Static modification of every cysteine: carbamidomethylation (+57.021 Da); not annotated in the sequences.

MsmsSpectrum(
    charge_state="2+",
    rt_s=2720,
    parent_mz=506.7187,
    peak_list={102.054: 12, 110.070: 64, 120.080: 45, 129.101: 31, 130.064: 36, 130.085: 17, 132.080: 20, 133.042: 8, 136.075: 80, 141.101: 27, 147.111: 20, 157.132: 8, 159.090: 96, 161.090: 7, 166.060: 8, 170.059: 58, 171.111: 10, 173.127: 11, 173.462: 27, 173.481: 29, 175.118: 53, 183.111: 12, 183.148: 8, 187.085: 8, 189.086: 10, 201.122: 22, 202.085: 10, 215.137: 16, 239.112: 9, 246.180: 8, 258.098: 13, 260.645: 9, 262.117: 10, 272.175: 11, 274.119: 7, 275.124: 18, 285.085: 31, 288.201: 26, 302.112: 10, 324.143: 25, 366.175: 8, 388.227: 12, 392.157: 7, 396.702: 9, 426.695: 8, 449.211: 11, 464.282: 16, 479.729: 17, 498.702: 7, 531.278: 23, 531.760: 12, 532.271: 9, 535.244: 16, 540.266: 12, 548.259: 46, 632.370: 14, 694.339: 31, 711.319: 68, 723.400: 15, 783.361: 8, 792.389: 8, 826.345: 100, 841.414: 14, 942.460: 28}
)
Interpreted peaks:
175.118  y(1)+ +R
388.227  y(3)+ +NV
548.259  y(4)+ +C
711.319  y(5)+ +Y
826.345  y(6)+ +D
302.112  b(2)+ +WD
274.119  a(2)+
133.042  imm C(cam)
136.075  imm Y
159.090  imm W
Matches:
1. WDYCNVR, very strong, 99%
Share of listed intensity explained: 34% | Precursor neutral mass: 1011.423 Da

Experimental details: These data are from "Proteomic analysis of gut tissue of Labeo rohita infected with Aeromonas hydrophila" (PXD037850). This sample is of Labeo rohita origin. Sample conditions: material: intestine tissue; treatment: vehicle (PBS injection); time: 48 hours post infection. Digestion was done with trypsin. Tandem mass spectra were obtained on Orbitrap Fusion by means of HCD fragmentation.